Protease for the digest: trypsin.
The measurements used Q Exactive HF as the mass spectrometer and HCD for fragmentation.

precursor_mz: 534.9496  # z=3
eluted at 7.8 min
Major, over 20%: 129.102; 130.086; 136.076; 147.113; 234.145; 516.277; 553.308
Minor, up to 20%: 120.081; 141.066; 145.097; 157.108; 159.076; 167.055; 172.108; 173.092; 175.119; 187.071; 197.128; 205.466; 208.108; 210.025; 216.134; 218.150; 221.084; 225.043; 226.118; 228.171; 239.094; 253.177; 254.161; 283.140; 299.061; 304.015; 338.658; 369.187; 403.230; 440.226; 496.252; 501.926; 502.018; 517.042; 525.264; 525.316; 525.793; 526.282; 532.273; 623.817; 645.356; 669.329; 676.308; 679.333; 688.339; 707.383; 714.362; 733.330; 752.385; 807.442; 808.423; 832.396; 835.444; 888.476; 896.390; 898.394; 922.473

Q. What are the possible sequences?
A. VKETQEDKLEGGAAK
Estimated probability: 99%
Runners-up: none

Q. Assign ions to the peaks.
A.
m/z 129.102: y1-18
m/z 130.086: y1-17
m/z 145.097: y3^2
m/z 147.113: y1
m/z 218.150: y2
m/z 228.171: b2
m/z 403.230: y5
m/z 501.926: y14^3
m/z 532.273: y6
m/z 623.817: y12^2
m/z 645.356: y7
m/z 679.333: y13-18^2
m/z 688.339: y13^2
m/z 752.385: y14^2
m/z 888.476: y9
Probably co-isolated: RPDALPGQSK/2 at m/z 534.79, with y2 234.145, b2 254.161, b3 369.187, b4 440.226, y5 516.277, b5 553.308, b7 707.383, b8 835.444, b9 922.473